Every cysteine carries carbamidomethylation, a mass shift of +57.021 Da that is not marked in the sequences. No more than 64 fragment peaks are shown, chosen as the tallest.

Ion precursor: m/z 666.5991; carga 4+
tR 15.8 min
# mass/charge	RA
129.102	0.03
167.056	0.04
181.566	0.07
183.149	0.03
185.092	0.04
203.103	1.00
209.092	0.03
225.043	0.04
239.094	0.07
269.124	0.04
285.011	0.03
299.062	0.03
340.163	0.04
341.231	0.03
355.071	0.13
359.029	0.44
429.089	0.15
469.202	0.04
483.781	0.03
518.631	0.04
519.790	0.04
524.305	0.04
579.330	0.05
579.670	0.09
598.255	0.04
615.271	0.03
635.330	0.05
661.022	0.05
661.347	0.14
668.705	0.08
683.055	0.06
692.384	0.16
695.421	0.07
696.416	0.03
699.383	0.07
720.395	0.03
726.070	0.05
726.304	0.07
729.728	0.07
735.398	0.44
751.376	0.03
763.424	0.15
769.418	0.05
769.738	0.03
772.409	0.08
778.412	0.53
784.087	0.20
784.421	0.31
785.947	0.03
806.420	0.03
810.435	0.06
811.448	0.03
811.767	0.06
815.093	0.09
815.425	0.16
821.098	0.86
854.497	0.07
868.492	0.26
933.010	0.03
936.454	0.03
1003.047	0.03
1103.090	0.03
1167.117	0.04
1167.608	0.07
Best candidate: IARKPEDRSSEKKPLPGNAEEQPS, high
Modifications: none | Calculated monoisotopic mass: 2662.3675 Da | Precursor error: -0.1 ppm | Explained intensity: 56% | Source protein: Novel acetylcholine receptor chaperone (TMEM35A, Q53FP2) | Residues: 131-154 | Organism: Homo sapiens
Peak labels: 185.09 -> y2-H2O, 203.10 -> y2, 269.12 -> internal-PGN, 340.16 -> internal-PGNA, 341.23 -> b3, 469.20 -> internal-PGNAE, 483.78 -> b8^2+, 579.33 -> b15^3+, 579.67 -> b15^3+ isotope, 635.33 -> b11^2+, 668.71 -> b18^3+, 692.38 -> b19^3+, 695.42 -> b6, 699.38 -> b12^2+, 735.40 -> b20^3+, 763.42 -> b13^2+, 778.41 -> b21^3+, 821.10 -> b22^3+, 868.49 -> b15^2+, 1167.12 -> b21^2+

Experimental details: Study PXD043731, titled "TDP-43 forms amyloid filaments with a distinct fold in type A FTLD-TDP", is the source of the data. In terms of species, the sample is from Homo sapiens. The peptides come from proteins digested with chymotrypsin. Instrument and fragmentation method: Orbitrap Eclipse, HCD.